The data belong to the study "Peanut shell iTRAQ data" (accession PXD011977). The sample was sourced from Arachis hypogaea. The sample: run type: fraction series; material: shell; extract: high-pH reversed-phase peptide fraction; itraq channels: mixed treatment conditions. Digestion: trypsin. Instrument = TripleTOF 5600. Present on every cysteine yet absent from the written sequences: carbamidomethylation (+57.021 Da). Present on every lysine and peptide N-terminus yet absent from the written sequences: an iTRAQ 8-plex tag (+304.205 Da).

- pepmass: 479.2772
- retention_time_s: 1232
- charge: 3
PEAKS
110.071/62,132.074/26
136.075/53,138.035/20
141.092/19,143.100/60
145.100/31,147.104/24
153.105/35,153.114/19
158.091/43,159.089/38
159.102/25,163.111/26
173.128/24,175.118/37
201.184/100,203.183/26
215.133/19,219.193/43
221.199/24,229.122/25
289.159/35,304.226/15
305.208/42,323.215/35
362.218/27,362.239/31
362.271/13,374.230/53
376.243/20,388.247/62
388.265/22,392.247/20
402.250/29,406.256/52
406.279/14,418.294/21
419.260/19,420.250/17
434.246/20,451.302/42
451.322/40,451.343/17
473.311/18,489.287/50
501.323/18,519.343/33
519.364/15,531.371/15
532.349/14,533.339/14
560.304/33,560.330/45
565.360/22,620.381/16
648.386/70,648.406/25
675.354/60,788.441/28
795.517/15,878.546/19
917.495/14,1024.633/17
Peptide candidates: {"TIELDASLGGR": "99%"}
Mods: only the fixed ones | Mass error: +7.8 ppm | Observed mass: 1434.810 Da
Ion assignments:
158.091	y(1)-17
175.118	y(1)
289.159	y(3)
402.250	y(4)
406.256	b(1)
489.287	y(5)
519.343	b(2)
620.381	a(3)
648.386	b(3)
675.354	y(7)
788.441	y(8)